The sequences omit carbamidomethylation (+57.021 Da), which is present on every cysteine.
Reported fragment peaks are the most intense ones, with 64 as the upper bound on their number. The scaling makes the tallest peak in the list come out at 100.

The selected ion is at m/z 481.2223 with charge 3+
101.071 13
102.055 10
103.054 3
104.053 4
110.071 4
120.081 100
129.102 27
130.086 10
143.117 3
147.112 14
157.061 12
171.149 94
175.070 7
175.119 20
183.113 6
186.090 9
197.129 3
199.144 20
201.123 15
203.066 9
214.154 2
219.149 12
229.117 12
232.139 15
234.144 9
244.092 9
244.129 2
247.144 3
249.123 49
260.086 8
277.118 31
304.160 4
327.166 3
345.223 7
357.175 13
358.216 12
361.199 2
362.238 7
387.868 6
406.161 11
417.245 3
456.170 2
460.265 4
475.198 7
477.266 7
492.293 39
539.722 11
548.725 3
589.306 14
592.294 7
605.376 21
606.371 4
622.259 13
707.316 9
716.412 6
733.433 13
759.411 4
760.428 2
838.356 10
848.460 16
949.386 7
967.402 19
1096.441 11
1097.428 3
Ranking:
1. VVFEEMDDDKSK [very high]
Modified residues: none
Precursor mass error: +0.6 ppm
Bonds covered: 10 of 11
Residues whose order the peaks leave open: none
Annotation: y1 +K = 147.112; y2 +S = 234.144; y3 +K = 362.238; y4 +D = 477.266; y5 +D = 592.294; y6 +D = 707.316; y7 +M = 838.356; y8 +E = 967.402; y9 +E = 1096.441; y9^2 = 548.725; y10^2 +F = 622.259; b2 +VV = 199.144; y1-H2O = 129.102; y1-NH3 = 130.086; y8-H2O = 949.386; y8-H2O^2 = 475.198; y9-H2O^2 = 539.722; a2 = 171.149; internal-VF-CO = 219.149; internal-DK = 244.129; internal-VF = 247.144; internal-FE-CO = 249.123; internal-FE = 277.118; internal-FEE = 406.161; E immonium = 102.055; M immonium = 104.053; F immonium = 120.081
Further peaks fit a co-eluting peptide: IDQIFIGR [z=2] - y1 = 175.119; b2 = 229.117; y2 = 232.139; y3 = 345.223; b3 = 357.175; y4 = 492.293; y5 = 605.376; y6 = 733.433; y7 = 848.460

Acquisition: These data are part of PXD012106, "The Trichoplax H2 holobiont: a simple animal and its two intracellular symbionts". The material is from Trichoplax sp. H2. Sample conditions: material: whole animals. The proteins had been digested by trypsin. Fragment spectra were generated by HCD and measured on Q Exactive.